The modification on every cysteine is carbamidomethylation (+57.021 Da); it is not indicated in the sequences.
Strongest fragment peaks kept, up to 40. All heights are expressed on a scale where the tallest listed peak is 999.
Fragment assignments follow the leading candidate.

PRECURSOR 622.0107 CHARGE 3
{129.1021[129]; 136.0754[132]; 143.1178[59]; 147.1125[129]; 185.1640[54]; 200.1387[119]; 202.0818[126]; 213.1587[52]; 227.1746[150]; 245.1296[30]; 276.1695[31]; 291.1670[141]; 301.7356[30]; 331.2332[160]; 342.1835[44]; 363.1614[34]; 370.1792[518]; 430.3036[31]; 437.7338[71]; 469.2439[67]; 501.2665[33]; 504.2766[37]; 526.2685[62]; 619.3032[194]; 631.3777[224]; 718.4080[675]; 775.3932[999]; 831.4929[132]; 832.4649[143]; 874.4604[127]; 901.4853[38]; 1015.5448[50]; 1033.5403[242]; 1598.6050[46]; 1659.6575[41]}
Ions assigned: 147.1125 y1; 331.2332 y3; 430.3036 y4; 631.3777 y6; 718.4080 y7; 831.4929 y8; 363.1614 b4; 832.4649 b8; 1033.5403 b10; 129.1021 y1-18; 200.1387 y2-18; 1015.5448 y10-17; 901.4853 b9-18
Ranked matches: {"SGAFKDLLSNISNSVLAK": "90%"}
Modified residues: none
Theoretical neutral mass: 1863.0102 Da
Error: +0.1 ppm
Intensity explained: 41%
Bonds covered: 8 of 17
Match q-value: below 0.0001
Source protein: Elongation factor Ts, mitochondrial (tsfm-1, Q20819)
Taxon: Caenorhabditis elegans
Neutral mass: 1863.010 Da
Residues whose order the peaks leave open: S1-F4, K5-L8, S9-N10, N13-S14, L16-A17

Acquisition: Material from Caenorhabditis elegans was analysed. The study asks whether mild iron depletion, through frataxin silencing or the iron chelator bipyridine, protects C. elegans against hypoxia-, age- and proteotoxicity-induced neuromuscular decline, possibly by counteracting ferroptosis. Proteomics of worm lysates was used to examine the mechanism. Enzyme: trypsin. Recorded on Q Exactive.